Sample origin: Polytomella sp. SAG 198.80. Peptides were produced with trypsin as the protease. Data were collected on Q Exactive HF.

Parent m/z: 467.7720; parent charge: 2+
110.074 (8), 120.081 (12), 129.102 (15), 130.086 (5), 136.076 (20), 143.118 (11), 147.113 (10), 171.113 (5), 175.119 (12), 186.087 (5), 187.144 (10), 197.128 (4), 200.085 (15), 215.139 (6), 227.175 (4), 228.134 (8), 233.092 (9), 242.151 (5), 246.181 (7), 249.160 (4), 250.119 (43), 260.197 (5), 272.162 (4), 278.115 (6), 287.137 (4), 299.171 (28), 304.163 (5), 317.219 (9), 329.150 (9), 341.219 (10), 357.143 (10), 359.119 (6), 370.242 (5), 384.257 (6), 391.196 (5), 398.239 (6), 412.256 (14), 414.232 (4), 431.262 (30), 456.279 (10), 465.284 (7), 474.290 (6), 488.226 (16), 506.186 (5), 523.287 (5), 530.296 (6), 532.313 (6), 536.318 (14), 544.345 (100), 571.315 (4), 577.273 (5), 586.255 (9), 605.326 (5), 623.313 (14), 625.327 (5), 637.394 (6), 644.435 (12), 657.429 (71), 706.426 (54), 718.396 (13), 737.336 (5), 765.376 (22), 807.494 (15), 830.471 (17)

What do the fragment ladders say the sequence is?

Precursor record: m/z 467.7720 | charge 2+ | neutral mass 933.529 Da.

The y series goes from the C-terminus, and its starting value is water plus a proton (19.018):
y1 147.113: +128.095 = K
y2 246.181: +99.068 = V
y3 317.219: +71.038 = A
y4 431.262: +114.043 = N
y5 544.345: +113.083 = L/I
y6 657.429: +113.084 = L/I
From the end of the y ladder to the whole peptide (MH+): 277.11 = possibly N + Y (order not shown)

b ladder, read from the N-terminal end, beginning with a proton (1.007):
b2 278.115: +277.108 = possibly N + Y (order not shown)
b3 391.196: +113.081 = L/I

Reading, N- to C-terminus: [277.108]LLNAVK (unresolved stretches are given as masses). L is written for L/I.

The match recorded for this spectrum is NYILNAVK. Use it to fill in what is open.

277.108: NY, 277.106 by calculation
Total: 933.528 Da calculated, 933.529 Da from the precursor.

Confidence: 99%
Explained peaks: y1-18 = 129.102 | y1-17 = 130.086 | immonium Y = 136.076 | y1 = 147.113 | y2 = 246.181 | a2 = 250.119 | b2 = 278.115 | internal LNA = 299.171 | y3 = 317.219 | internal ILN = 341.219 | b3 = 391.196 | internal LNAV = 398.239 | internal ILNA = 412.256 | y4-17 = 414.232 | y4 = 431.262 | y5 = 544.345 | y6 = 657.429